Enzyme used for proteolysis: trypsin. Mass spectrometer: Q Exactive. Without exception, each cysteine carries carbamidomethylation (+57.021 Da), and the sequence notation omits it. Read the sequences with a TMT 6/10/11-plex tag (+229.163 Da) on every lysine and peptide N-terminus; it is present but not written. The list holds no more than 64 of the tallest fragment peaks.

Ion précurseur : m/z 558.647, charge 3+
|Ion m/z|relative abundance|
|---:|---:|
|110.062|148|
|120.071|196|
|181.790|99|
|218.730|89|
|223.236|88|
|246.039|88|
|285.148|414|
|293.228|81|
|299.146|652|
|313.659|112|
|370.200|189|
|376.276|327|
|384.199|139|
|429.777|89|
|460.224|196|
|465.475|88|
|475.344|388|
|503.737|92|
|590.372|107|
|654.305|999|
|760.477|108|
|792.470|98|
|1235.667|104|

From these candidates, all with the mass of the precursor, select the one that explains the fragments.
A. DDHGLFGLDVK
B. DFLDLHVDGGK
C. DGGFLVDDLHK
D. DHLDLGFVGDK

Result: A, DDHGLFGLDVK.

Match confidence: firm
Peak annotations: 299.146: b(3)^2 | 376.276: y(1) | 384.199: b(5)^2 | 460.224: b(2) | 475.344: y(2) | 590.372: y(3) | 654.305: b(4) | 760.477: y(5)